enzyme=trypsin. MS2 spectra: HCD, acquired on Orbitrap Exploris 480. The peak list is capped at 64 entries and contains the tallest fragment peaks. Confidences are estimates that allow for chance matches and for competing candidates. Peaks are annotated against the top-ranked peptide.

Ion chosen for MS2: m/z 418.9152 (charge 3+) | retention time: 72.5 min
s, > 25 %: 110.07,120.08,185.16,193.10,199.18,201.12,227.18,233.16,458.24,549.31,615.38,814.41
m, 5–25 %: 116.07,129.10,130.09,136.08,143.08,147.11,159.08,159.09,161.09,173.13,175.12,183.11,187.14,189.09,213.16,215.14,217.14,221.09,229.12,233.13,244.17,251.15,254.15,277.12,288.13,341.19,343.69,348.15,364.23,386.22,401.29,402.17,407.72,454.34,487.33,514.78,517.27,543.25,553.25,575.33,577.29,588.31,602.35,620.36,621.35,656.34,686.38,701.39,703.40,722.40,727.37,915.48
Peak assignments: 175.12 is y1+ | 549.31 is y5+ | 686.38 is y6+ | 343.69 is y6++ | 407.72 is y8++ | 915.48 is y9+ | 458.24 is y9++ | 514.78 is y10++ | 227.18 is b2+ | 199.18 is a2+ | 110.07 is imm H | 120.08 is imm F
Leading candidate: ILITGAHGFIGR (0.99)
Calculated mass: 1253.7244 Da; Precursor mass error: -0.5 ppm; Matched intensity: 28%; Cleavages seen: 6 of 11; Precursor neutral mass: 1253.724 Da
Likely interfering peptide: DIVISALSDHGK, charge 3, m/z 418.89; its peaks: 147.11 is y1+ | 229.12 is b2+ | 341.19 is y3+ | 543.25 is y5+ | 656.34 is y6+ | 727.37 is y7+